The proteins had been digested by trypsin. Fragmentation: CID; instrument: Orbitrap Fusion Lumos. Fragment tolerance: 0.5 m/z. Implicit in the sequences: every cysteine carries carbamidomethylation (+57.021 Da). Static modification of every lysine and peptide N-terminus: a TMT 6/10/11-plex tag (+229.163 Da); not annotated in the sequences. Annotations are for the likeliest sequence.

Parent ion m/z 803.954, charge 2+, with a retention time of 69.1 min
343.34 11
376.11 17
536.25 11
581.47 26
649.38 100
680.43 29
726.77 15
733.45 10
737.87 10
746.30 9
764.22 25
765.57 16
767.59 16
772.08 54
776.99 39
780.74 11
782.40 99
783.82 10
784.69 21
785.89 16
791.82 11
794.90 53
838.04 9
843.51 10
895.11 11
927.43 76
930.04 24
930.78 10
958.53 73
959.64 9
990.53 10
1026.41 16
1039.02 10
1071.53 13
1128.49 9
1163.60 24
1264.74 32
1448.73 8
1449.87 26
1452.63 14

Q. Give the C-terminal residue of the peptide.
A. The residue is lysine (K).

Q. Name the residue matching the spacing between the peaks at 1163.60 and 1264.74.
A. The separation is 101.14, consistent with threonine (T) at residue mass 101.05.

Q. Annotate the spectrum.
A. 376.11 -> y1 +K, 536.25 -> y2 +C, 649.38 -> y3 +L, 927.43 -> y5 +YD, 1026.41 -> y6 +V, 1163.60 -> y7 +H, 1264.74 -> y8 +T, 343.34 -> b1 +L, 581.47 -> b3 +TH, 680.43 -> b4 +V, 843.51 -> b5 +Y, 958.53 -> b6 +D, 1071.53 -> b7 +L, 746.30 -> y4-H2O, 794.90 -> prec-H2O++, 959.64 -> b6 isotope

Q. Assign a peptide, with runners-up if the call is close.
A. LTHVYDLCK 99%

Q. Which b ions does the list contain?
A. b1, b3, b4, b5, b6 and b7.

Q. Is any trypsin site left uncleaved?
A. None.

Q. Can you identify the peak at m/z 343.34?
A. The annotation at m/z 343.34 is b1, which stands for the first residue (L), charge 1+.